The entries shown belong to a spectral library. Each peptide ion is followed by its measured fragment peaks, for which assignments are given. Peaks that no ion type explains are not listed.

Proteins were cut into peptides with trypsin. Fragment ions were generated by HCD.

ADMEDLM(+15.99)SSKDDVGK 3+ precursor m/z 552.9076
129.102 100 y1-H2O
130.086 34 y1-NH3
147.113 65 y1
159.077 67 a2
186.124 17 y2-H2O
187.072 62 b2
201.124 34 internal-DL-CO
204.134 75 y2
219.080 29 internal-DM-CO
229.118 11 internal-DL
233.096 20 internal-ME-CO
245.077 16 internal-ED
247.076 10 internal-DM
261.091 18 internal-ME
303.204 54 y3
376.115 27 internal-DME
491.730 18 y9++
516.273 13 y10-CH4SO++
533.258 20 y5
548.272 22 y10++
573.787 15 y11-CH4SO++
605.785 32 y11++
638.306 19 y12-CH4SO++
661.306 24 y12-H2O++
670.307 42 y12++
703.828 12 y13-CH4SO++
735.829 25 y13++
748.385 22 y7
761.340 10 y14-CH4SO++
793.342 14 y14++
817.405 11 y8-H2O
835.417 68 y8
918.455 23 y9-CH4SO
982.451 21 y9
Match probability: 0.99